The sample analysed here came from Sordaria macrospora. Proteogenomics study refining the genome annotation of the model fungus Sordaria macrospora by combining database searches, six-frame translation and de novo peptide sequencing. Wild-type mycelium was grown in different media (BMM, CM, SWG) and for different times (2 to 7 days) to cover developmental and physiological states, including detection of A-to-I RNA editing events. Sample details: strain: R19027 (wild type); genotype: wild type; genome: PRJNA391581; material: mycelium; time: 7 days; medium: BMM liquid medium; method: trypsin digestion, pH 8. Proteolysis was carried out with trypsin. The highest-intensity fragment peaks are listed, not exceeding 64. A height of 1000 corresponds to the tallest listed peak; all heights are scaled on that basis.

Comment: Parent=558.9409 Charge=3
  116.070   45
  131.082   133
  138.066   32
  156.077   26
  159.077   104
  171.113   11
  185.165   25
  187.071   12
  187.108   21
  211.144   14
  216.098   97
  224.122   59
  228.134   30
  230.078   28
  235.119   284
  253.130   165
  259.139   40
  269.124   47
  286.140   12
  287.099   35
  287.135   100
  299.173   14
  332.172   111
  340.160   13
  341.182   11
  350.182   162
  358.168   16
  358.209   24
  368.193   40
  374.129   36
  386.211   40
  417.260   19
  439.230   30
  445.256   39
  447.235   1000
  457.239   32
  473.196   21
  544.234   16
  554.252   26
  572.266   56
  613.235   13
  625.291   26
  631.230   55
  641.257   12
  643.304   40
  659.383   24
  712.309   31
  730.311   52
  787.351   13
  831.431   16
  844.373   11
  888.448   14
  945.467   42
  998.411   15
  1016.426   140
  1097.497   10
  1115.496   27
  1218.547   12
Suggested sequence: SAGAVADASGGGDVIPPHP (99%)
Elemental formula: C71H111N21O26
Intensity explained: 88%
Bonds covered: 16 of 18
Protein match: Uncharacterized protein (SMACR_08539, A0A8S9A026)
Protein's organism: Sordaria macrospora
Measured neutral mass: 1673.801 Da
Interpreted peaks:
  116.070   45 y1
  131.082   133 a2
  138.066   32 unknown
  156.077   26 unknown
  159.077   104 b2
  171.113   11 AV internal
  185.165   25 unknown
  187.071   12 AD internal
  187.108   21 unknown
  211.144   14 IP internal
  216.098   97 b3
  224.122   59 y4(2+)
  228.134   30 GAV internal
  230.078   28 GGD internal
  235.119   284 y2-H2O
  253.130   165 y2
  259.139   40 a4
  269.124   47 b4-H2O
  286.140   12 VAD internal
  287.099   35 GGGD internal
  287.135   100 b4
  299.173   14 AGAV internal
  332.172   111 y3-H2O
  340.160   13 unknown
  341.182   11 unknown
  350.182   162 y3
  358.168   16 unknown
  358.209   24 a5
  368.193   40 b5-H2O
  374.129   36 unknown
  386.211   40 b5
  417.260   19 unknown
  439.230   30 b6-H2O
  445.256   39 IPPH internal
  447.235   1000 y4
  457.239   32 b6
  473.196   21 unknown
  544.234   16 unknown
  554.252   26 b7-H2O
  572.266   56 b7
  613.235   13 unknown
  625.291   26 b8-H2O
  631.230   55 unknown
  641.257   12 unknown
  643.304   40 b8
  659.383   24 y6
  712.309   31 unknown
  730.311   52 unknown
  787.351   13 b10
  831.431   16 y8
  844.373   11 b11
  888.448   14 y9
  945.467   42 y10
  998.411   15 b13-H2O
  1016.426   140 b13
  1097.497   10 b14-H2O
  1115.496   27 b14
  1218.547   12 unknown